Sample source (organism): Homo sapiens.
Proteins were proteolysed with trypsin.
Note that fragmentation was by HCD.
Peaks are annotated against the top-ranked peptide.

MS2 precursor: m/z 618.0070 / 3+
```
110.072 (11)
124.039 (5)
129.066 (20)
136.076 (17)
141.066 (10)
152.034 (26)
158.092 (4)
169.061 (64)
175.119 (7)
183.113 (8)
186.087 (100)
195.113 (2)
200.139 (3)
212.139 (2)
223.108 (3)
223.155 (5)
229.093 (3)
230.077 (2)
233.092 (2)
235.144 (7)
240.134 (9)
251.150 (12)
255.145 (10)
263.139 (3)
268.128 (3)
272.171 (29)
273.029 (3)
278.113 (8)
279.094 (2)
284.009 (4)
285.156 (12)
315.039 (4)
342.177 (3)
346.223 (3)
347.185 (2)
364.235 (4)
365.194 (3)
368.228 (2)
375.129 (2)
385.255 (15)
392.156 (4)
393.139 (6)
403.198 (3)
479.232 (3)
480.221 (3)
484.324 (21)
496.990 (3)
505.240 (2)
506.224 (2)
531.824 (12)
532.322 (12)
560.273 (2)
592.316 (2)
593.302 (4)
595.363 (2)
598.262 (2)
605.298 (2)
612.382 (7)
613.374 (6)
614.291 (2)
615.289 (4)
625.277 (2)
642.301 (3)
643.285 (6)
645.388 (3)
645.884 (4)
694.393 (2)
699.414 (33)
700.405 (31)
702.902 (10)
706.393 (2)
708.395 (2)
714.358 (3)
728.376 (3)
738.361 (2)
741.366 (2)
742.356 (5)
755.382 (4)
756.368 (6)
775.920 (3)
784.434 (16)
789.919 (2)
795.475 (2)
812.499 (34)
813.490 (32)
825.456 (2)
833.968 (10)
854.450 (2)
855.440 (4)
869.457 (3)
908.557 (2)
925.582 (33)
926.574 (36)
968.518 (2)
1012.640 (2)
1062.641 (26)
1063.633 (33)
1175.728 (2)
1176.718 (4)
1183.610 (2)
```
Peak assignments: imm(H) 110.072 | imm(Y) 136.076 | a2 158.092 | b2-NH3 169.061 | y1 175.119 | b2 186.087 | int LH-CO 223.155 | int N[Deamidated]N 230.077 | int VY-CO 235.144 | int LH 251.150 | y2-NH3 255.145 | int VY 263.139 | b3-NH3 268.128 | y2 272.171 | b3 285.156 | int LHL 364.235 | int NLH 365.194 | y3-NH3 368.228 | y3 385.255 | int YN[Deamidated]N 393.139 | int N[Deamidated]NLH 480.221 | y4 484.324 | int QVYN[Deamidated] 506.224 | y9^2+ 531.824 | y9^2+ M+1 532.322 | y5 612.382 | y11^2+ 645.388 | y11^2+ M+1 645.884 | y12-NH3^2+ 694.393 | y6 699.414 | y12^2+ 702.902 | y13-NH3^2+ 775.920 | y13^2+ 784.434 | y7-NH3 795.475 | y7 812.499 | y14-NH3^2+ 825.456 | y14^2+ 833.968 | y8-NH3 908.557 | y8 925.582 | y9 1062.641 | y10 1175.728
Candidate sequences:
* GQVYN[Deamidated]NLHLLSQVLPR, fair
* GQVYNN[Deamidated]LHLLSQVLPR, speculative
Localization is not certain.
Source protein: Alpha-N-acetylgalactosaminide alpha-2,6-sialyltransferase 5 (ST6GALNAC5, Q9BVH7) | Organism: Homo sapiens